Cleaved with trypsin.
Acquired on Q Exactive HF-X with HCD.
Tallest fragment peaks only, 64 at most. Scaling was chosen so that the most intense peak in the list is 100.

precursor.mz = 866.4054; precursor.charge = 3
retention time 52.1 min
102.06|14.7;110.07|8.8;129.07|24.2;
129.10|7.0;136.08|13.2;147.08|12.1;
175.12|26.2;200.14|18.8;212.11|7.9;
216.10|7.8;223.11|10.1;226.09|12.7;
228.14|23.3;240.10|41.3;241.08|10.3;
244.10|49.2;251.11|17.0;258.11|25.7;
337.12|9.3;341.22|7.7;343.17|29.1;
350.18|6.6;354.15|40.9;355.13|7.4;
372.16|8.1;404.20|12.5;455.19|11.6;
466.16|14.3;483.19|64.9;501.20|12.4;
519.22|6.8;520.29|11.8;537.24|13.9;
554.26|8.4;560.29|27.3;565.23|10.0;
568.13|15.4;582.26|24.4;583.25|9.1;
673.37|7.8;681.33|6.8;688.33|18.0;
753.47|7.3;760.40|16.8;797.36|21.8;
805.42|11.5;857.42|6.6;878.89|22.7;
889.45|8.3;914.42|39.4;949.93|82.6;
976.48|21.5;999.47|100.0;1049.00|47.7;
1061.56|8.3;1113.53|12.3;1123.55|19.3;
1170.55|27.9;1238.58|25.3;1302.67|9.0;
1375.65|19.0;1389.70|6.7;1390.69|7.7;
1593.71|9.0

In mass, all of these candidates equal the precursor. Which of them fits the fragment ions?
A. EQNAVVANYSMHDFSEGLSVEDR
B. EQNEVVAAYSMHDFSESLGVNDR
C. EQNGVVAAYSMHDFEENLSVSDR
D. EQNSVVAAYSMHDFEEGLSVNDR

EQNEVVAAYSMHDFSESLGVNDR, choice B.

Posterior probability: 99%
Ion assignments:
* 102.06 = a1
* 110.07 = imm H
* 136.08 = imm Y
* 175.12 = y1
* 216.10 = internal NE-CO
* 223.11 = internal YS-CO
* 226.09 = internal NE-H2O
* 240.10 = b2-H2O
* 241.08 = b2-NH3
* 244.10 = internal NE
* 251.11 = internal YS
* 258.11 = b2
* 341.22 = internal VVAA
* 343.17 = internal NEV
* 354.15 = b3-H2O
* 355.13 = b3-NH3
* 372.16 = b3
* 404.20 = y3
* 483.19 = b4-H2O
* 501.20 = b4
* 560.29 = y5
* 582.26 = b5-H2O
* 673.37 = y6
* 681.33 = b6-H2O
* 688.33 = y12(2+)
* 760.40 = y7
* 797.36 = y14(2+)
* 878.89 = y15(2+)
* 889.45 = y8
* 914.42 = y16(2+)
* 949.93 = y17(2+)
* 976.48 = y9
* 999.47 = y18(2+)
* 1049.00 = y19(2+)
* 1113.53 = y20(2+)
* 1123.55 = y10
* 1170.55 = y21(2+)
* 1238.58 = y11
* 1375.65 = y12
* 1593.71 = y14